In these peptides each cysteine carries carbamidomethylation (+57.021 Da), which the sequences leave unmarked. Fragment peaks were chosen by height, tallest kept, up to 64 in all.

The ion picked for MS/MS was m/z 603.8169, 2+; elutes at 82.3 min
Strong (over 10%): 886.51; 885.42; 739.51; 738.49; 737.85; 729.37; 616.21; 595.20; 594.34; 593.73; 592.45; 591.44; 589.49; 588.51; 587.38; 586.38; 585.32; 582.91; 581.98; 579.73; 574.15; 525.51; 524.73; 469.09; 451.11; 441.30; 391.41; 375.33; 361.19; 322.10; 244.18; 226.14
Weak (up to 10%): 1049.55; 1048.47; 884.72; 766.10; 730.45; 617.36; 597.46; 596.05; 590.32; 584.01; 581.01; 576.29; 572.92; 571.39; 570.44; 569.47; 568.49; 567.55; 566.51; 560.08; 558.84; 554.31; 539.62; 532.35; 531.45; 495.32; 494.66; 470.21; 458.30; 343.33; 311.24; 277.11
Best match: SAYFFPNNLK[+6.0201]
Conf.: very strong, 99%
Modified residues: a heavy SILAC label on K10; Theoretical neutral mass: 1205.6176 Da; Precursor mass error: +1.3 ppm; Explained intensity: 45%; Bonds covered: 4 of 9; Species: Saccharomyces cerevisiae
Fragment matches:
591.44	y5
738.49	y6
595.20	precursor-H2O^2
524.73	y8^2
885.42	y7
592.45	y5 isotope
469.09	b4
616.21	b5
739.51	y6 isotope
451.11	b4-H2O
886.51	y7 isotope
322.10	b3
617.36	b5 isotope
1048.47	y8
470.21	b4 isotope
1049.55	y8 isotope

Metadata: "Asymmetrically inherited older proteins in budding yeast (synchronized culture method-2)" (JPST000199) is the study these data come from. This one is from Saccharomyces cerevisiae. Conditions of this sample: run type: fraction series; material: daughter cells; time: one synchronized cell cycle from virgin G1 cells; fraction: 21. The protein sample was treated with trypsin for digestion. Run on LTQ Orbitrap. Fragment m/z values are accurate only to about 0.5.